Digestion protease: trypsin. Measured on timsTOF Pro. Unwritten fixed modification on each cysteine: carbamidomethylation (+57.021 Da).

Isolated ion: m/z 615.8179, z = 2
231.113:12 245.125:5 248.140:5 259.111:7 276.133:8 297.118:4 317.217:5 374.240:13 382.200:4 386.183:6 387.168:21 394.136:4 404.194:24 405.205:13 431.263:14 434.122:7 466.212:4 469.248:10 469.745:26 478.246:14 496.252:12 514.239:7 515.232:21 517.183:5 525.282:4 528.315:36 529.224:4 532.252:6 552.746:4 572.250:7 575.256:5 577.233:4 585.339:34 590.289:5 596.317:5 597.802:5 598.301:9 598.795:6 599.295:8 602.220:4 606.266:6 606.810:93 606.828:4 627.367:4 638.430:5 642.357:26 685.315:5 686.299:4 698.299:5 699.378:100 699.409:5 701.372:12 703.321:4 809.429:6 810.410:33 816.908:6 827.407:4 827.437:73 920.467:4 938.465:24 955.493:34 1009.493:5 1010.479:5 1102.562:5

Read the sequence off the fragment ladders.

The neutral mass calculated from the precursor m/z 615.8179 and charge 2+ is 1229.621 Da.

From the C-terminus, the y series, with water plus one proton (19.018) as its origin:
y? 317.217: +298.199 = residues left unassigned
y? 374.240: +57.023 = G
y? 431.263: +57.023 = G
y? 528.315: +97.052 = P
y? 585.339: +57.024 = G
y? 642.357: +57.018 = G
y? 699.378: +57.021 = G
y? 827.437: +128.059 = Q
y? 955.493: +128.056 = Q
y? 1102.562: +147.069 = F
From the last y ion to the whole peptide (MH+): 128.07 = Q

b-ion ladder, read starting at the N-terminus, from a single proton (1.007):
b2 276.133: +275.126 = possibly F + Q, or K + M(+15.99)
b3 404.194: +128.061 = Q
b4 532.252: +128.058 = Q
b? 703.321: +171.069 = possibly G + N

Result: QFQQGGGPGG<gap 298.199>, incomplete where a mass is shown.

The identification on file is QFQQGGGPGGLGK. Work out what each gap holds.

LGK weighs 298.200, for the gap of 298.199.
Total: 1229.615 Da calculated, 1229.621 Da from the precursor.

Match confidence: 99%
Fragment annotation:
y3: 317.217
y4: 374.240
y5: 431.263
y6: 528.315
y7: 585.339
y8: 642.357
y9: 699.378
y10: 827.437
y11: 955.493
y11²⁺: 478.246
y12: 1102.562
b2: 276.133
b3: 404.194
b4: 532.252
b7: 703.321
y10-NH3: 810.410
y11-NH3: 938.465
y11-NH3²⁺: 469.745
b2-NH3: 259.111
b3-H2O: 386.183
b3-NH3: 387.168
b4-H2O: 514.239
b4-NH3: 515.232
b5-NH3: 572.250
b7-H2O: 685.315
b7-NH3: 686.299
b11-H2O: 1009.493
b11-NH3: 1010.479
a2: 248.140
prec-H2O²⁺: 606.810